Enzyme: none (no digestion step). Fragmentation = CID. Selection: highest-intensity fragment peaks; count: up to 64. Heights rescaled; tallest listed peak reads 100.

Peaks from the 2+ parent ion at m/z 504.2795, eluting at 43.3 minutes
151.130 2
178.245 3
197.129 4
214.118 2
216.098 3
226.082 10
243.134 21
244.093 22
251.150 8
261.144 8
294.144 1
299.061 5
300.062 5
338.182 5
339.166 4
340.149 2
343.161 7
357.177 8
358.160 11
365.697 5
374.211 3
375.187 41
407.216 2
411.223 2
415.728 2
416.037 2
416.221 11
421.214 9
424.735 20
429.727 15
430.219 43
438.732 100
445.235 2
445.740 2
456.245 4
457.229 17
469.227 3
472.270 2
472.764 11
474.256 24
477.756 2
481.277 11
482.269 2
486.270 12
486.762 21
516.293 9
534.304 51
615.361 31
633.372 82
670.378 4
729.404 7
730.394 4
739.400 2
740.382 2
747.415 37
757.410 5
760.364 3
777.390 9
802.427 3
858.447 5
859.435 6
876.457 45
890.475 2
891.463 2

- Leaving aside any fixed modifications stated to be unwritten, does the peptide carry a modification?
  No reportable modification.

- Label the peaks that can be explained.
  261.144 = y2; 375.187 = y3; 474.256 = y4; 670.378 = y6; 757.410 = y7; 251.150 = b2; 338.182 = b3; 534.304 = b5; 633.372 = b6; 747.415 = b7; 374.211 = b7 2+; 876.457 = b8; 438.732 = b8 2+; 243.134 = y2-H2O; 357.177 = y3-H2O; 358.160 = y3-NH3; 456.245 = y4-H2O; 457.229 = y4-NH3; 739.400 = y7-H2O; 740.382 = y7-NH3; 516.293 = b5-H2O; 615.361 = b6-H2O; 729.404 = b7-H2O; 730.394 = b7-NH3; 365.697 = b7-NH3 2+; 858.447 = b8-H2O; 859.435 = b8-NH3; 429.727 = b8-H2O 2+; 430.219 = b8-NH3 2+; 197.129 = int(PV); 214.118 = int(VN); 216.098 = int(NE-CO); 226.082 = int(NE-H2O); 244.093 = int(NE); 343.161 = int(VNE)

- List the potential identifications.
  1) IHSPVVNEL, probability 0.99

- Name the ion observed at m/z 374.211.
  The peak at m/z 374.211 comes from b7 2+, that is, the first 7 residues (IHSPVVN), charge 2+.

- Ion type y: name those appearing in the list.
  y2, y3, y4, y6 and y7.